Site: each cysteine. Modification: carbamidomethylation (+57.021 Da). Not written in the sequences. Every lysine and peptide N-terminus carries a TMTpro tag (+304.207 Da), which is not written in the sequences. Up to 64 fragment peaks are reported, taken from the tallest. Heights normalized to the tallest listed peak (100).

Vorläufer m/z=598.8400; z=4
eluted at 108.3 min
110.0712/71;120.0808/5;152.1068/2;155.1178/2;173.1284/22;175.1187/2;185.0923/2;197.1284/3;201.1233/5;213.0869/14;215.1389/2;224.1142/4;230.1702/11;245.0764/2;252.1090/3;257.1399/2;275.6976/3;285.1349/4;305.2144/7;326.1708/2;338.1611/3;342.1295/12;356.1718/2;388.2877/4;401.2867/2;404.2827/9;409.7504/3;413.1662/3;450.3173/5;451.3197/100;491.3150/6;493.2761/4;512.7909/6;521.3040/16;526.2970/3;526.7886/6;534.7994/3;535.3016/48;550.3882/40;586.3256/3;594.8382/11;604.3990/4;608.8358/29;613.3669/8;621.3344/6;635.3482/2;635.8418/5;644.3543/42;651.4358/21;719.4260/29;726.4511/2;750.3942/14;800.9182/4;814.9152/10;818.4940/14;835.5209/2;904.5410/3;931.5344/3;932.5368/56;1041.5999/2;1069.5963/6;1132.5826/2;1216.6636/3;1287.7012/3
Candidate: VSLDVNHFAPDELTVK (near certain)
Modified residues: only the fixed ones | Chemical formula: C96[13C]14H176N22[15N]4O32 | Theoretical neutral mass: 2391.3295 Da | Share of listed intensity explained: 86% | Backbone bonds with an ion: 14 of 15 | Protein: Heat shock protein beta-1 (HSPB1, P04792) | Location: 97-112 | Protein's organism: Homo sapiens | Neutral mass: 2391.331 Da | Order taken from the database: P10-D11
Ion assignments:
110.0712/71 imm(H);120.0808/5 imm(F);152.1068/2 n/a;155.1178/2 n/a;173.1284/22 internal-SL-CO;175.1187/2 n/a;185.0923/2 internal-PD-CO;197.1284/3 internal-LT-H2O;201.1233/5 internal-SL;213.0869/14 internal-PD;215.1389/2 internal-LT;224.1142/4 internal-NH-CO;230.1702/11 n/a;245.0764/2 internal-DE;252.1090/3 internal-NH;257.1399/2 internal-HF-CO;275.6976/3 y2(2+);285.1349/4 internal-HF;305.2144/7 cleaved tag;326.1708/2 n/a;338.1611/3 n/a;342.1295/12 internal-PDE;356.1718/2 internal-HFA;388.2877/4 n/a;401.2867/2 n/a;404.2827/9 b1;409.7504/3 n/a;413.1662/3 internal-APDE;450.3173/5 n/a;451.3197/100 y1;491.3150/6 b2;493.2761/4 n/a;512.7909/6 n/a;521.3040/16 n/a;526.2970/3 b7-H2O(2+);526.7886/6 b7-NH3(2+);534.7994/3 n/a;535.3016/48 b7(2+);550.3882/40 y2;586.3256/3 n/a;594.8382/11 n/a;604.3990/4 b3;608.8358/29 b8(2+);613.3669/8 n/a;621.3344/6 n/a;635.3482/2 b9-H2O(2+);635.8418/5 b9-NH3(2+);644.3543/42 b9(2+);651.4358/21 y3;719.4260/29 b4;726.4511/2 n/a;750.3942/14 b11(2+);800.9182/4 n/a;814.9152/10 b12(2+);818.4940/14 b5;835.5209/2 n/a;904.5410/3 a6;931.5344/3 n/a;932.5368/56 b6;1041.5999/2 a7;1069.5963/6 b7;1132.5826/2 n/a;1216.6636/3 b8;1287.7012/3 b9

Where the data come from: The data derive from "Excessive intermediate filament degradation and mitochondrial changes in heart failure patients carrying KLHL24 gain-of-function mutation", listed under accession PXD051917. The analysed material came from Homo sapiens. Proteolysis was carried out with trypsin. Fragmentation: HCD; instrument: Orbitrap Exploris 480.